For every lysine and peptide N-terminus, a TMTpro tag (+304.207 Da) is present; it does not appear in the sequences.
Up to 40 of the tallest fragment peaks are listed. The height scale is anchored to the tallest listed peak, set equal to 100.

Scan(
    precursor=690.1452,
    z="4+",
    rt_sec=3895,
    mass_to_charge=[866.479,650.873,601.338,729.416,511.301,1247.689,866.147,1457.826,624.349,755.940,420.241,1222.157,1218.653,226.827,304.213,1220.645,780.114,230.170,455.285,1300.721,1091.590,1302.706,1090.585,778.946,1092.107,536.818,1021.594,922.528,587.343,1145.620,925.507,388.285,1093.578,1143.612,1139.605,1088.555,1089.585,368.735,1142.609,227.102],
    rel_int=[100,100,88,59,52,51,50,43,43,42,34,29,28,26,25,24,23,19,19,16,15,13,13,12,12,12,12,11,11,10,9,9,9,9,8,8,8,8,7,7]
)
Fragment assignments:
  304.213 y2(2+)
  368.735 y3(2+)
  922.528 y5
  1021.594 y6
  511.301 y6(2+)
  1247.689 y8
  624.349 y8(2+)
  1457.826 y10
  729.416 y10(2+)
  778.946 y11(2+)
  780.114 y15(3+)
  420.241 b1
  455.285 b3(2+)
  536.818 b4(2+)
  601.338 b5(2+)
  650.873 b6(2+)
  755.940 b8(2+)
  227.102 internal PE
Shortlist:
1) DGKYEVPLPEVGEEKR	0.99
Monoisotopic mass: 2756.5530 Da
Intensity explained: 60%
Species: Bdellovibrio bacteriovorus
Neutral mass: 2756.552 Da

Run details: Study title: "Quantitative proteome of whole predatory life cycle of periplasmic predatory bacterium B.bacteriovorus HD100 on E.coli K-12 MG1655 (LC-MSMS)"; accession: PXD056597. Sample species: Bdellovibrio bacteriovorus HD100. Proteins were digested with trypsin. Acquisition instrument: Orbitrap Fusion Lumos.